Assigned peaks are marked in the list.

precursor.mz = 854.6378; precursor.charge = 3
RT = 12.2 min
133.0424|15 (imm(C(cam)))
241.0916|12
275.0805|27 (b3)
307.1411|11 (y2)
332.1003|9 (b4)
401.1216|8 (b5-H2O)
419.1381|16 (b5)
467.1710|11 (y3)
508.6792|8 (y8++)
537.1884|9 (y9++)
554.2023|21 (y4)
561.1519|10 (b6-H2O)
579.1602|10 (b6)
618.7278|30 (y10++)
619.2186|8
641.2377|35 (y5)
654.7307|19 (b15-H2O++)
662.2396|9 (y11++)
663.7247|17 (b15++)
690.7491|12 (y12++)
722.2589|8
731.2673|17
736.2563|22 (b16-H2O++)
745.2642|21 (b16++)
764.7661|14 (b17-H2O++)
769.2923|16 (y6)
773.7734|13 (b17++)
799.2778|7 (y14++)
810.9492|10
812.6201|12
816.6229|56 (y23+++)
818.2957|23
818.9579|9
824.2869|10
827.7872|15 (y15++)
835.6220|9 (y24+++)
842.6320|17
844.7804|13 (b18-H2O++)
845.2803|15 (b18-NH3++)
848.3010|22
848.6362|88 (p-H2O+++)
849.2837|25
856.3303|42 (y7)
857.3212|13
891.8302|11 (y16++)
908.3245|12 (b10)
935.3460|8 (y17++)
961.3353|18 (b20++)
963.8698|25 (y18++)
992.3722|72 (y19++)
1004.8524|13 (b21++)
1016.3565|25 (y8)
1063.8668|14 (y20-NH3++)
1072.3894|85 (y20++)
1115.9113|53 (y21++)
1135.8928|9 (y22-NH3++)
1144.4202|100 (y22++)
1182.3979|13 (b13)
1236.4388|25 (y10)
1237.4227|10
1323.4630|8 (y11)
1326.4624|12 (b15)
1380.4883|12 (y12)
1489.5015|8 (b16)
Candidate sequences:
  GGC[Carbamidomethyl]GSC[Carbamidomethyl]GGSKGGC[Carbamidomethyl]GSYGC[Carbamidomethyl]SQSSC[Carbamidomethyl]C[Carbamidomethyl]K - 0.99
Molecular formula: C92H148N34O40S6; Mass error: -0.0 ppm; Explained intensity: 85%; Neutral mass: 2560.892 Da; Stretches of unproven order: G12-C13, C24-K25

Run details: Sample details: run type: standard. Precursor fragmentation: HCD. No biological sample was used; the peptides were synthesised.